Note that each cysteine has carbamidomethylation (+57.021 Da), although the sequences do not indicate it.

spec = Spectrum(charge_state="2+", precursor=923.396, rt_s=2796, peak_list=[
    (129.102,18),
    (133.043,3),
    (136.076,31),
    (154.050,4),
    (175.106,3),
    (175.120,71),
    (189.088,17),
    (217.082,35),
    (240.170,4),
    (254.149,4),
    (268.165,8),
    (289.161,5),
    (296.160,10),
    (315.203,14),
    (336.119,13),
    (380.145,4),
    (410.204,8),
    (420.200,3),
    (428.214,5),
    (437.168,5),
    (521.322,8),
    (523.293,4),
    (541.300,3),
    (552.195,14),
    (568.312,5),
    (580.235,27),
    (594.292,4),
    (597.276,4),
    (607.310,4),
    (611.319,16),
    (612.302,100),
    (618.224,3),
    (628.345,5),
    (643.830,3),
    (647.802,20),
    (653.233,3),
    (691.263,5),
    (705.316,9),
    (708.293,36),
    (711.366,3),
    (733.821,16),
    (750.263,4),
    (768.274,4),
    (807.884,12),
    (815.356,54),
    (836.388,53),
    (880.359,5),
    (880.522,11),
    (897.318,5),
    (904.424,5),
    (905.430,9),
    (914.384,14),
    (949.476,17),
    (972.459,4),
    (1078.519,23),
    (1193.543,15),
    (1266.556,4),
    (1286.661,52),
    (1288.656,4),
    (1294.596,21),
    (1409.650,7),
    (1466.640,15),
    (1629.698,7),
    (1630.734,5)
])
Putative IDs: {"SEYGDTDEIKQCMNR": 0.99}
Elemental formula: C73H116N22O30S2; Theoretical neutral mass: 1844.7669 Da; Explained intensity: 61%; Backbone bonds with an ion: 13 of 14; From protein: methylmalonyl-CoA mutase (NEMVEDRAFT_v1g238314, A7RHJ6); Position in protein: 636-650; Precursor neutral mass: 1844.777 Da; Order not shown by the fragments: S1-E2
Peak labels: 175.120 y1, 289.161 y2, 420.200 y3, 580.235 y4, 708.293 y5, 836.388 y6, 949.476 y7, 1078.519 y8, 1193.543 y9, 597.276 y9++, 1294.596 y10, 647.802 y10++, 705.316 y11++, 1466.640 y12, 733.821 y12++, 1629.698 y13, 815.356 y13++, 217.082 b2, 380.145 b3, 437.168 b4, 552.195 b5, 653.233 b6, 768.274 b7, 897.318 b8, 1266.556 b11, 691.263 y5-NH3, 750.263 b7-H2O, 189.088 a2, 914.384 precursor-H2O++, 336.119 internal-YGD, 133.043 imm C(cam), 136.076 imm Y

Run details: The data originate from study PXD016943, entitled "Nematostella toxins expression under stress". The sample under study is from Nematostella vectensis. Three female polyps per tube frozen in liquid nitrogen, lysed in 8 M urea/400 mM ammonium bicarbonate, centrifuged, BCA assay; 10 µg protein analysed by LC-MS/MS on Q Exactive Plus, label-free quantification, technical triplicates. Recorded for this sample: material: whole polyps (3 females pooled); strain: North Carolina population; treatment: control (20 °C, normal conditions). Enzymatic digestion was performed using trypsin. The technique used to fragment the peptides was HCD.